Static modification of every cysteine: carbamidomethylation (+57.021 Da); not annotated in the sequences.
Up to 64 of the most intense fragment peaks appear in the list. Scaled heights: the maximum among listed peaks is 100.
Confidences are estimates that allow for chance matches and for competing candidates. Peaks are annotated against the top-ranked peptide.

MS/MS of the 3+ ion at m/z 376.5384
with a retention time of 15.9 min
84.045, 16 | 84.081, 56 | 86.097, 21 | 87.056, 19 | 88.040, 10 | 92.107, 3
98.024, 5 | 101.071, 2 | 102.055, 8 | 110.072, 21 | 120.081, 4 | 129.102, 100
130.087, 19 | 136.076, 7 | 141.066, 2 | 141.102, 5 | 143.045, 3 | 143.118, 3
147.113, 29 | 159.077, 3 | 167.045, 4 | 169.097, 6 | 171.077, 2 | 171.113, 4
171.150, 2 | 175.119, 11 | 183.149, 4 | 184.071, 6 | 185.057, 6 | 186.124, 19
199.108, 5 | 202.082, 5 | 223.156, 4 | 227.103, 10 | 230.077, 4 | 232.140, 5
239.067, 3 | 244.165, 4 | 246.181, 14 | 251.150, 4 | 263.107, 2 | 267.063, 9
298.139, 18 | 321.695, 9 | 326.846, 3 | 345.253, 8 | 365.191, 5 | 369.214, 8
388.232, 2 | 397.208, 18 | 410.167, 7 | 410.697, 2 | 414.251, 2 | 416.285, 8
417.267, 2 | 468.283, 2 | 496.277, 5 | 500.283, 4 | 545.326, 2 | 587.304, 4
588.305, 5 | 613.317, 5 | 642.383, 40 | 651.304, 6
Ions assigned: 147.113 y1; 246.181 y2; 345.253 y3; 416.285 y4; 545.326 y5; 642.383 y6; 321.695 y6++; 414.251 y8++; 230.077 b2; 129.102 y1-H2O; 130.087 y1-NH3; 87.056 a1; 202.082 a2; 298.139 internal PEA; 397.208 internal PEAV; 496.277 internal PEAVV; 84.045 imm(E-H2O); 84.081 imm(K-NH3); 88.040 imm(D); 102.055 imm(E)
Proposed peptides:
1. NDAGKPEAVVK | 99%
Molecular formula: C48H82N14O17
Calculated mass: 1126.5982 Da
Precursor mass error: -4.3 ppm
Cleavages seen: 8 of 10
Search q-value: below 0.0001
Source protein: Major facilitator superfamily (MFS) profile domain-containing protein (MEDL_10388, A0A8S3QJC6)
Protein positions: 642-652
Taxon: Mytilus edulis

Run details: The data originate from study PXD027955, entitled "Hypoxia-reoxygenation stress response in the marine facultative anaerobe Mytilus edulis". The sample was sourced from Mytilus edulis. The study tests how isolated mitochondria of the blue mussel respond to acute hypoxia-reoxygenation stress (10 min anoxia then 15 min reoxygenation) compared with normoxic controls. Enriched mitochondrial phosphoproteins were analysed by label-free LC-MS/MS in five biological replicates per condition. The sample: material: digestive gland mitochondria; extract: phosphoprotein enrichment; treatment: normoxic control. Proteolytic enzyme: trypsin. The data come from Q Exactive.